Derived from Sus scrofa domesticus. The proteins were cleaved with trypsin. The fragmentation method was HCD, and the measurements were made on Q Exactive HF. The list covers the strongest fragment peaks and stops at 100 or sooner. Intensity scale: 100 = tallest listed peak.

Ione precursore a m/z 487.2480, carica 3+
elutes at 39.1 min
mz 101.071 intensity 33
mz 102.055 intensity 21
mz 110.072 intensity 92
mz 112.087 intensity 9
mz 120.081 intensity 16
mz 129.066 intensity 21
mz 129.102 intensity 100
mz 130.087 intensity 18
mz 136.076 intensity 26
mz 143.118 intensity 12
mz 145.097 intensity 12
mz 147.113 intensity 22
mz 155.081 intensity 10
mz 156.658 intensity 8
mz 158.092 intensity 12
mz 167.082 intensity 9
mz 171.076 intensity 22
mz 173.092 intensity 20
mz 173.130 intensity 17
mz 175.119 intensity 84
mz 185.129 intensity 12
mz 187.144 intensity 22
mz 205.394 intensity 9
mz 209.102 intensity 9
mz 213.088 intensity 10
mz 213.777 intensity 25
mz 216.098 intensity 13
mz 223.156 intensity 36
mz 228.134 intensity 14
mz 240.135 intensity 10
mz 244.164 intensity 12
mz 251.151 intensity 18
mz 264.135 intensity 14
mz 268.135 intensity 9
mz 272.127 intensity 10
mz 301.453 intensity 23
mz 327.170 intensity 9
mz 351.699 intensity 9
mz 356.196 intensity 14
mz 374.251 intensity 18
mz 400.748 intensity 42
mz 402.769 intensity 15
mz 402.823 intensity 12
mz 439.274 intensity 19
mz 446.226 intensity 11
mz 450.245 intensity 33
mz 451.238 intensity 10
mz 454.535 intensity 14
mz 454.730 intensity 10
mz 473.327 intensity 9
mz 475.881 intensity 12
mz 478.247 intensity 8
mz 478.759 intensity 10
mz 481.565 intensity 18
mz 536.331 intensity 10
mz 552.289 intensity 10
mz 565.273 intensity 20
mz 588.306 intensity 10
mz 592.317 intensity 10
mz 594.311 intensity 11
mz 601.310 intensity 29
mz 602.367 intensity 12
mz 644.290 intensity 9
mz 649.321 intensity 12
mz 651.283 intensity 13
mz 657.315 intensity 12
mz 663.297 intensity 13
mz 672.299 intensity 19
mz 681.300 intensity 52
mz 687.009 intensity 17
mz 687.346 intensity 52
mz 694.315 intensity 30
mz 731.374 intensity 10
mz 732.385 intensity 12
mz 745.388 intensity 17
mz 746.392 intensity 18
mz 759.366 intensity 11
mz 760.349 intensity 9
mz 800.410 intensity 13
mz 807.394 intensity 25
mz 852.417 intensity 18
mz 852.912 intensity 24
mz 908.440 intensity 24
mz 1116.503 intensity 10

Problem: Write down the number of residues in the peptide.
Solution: Peptide length = 12 residues.

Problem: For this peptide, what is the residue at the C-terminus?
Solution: Arginine, i.e. R.

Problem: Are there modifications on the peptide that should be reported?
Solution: Negative.

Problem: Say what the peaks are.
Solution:
y1 +R: 175.119
y3 +FQ: 450.245
y4 +D: 565.273
y5 +E: 694.315
y6 +L: 807.394
y7 +T: 908.440
y7^2: 454.730
b5: 552.289
b6^2 +T: 327.170
y1-NH3: 158.092
y11-H2O^2: 657.315
b5-NH3^2: 268.135
parent-NH3^3: 481.565
imm. Q: 101.071
imm. E: 102.055
imm. H: 110.072
imm. R-NH3: 112.087
imm. F: 120.081

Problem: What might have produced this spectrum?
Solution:
1) KSQAHTLEDFQR [very high]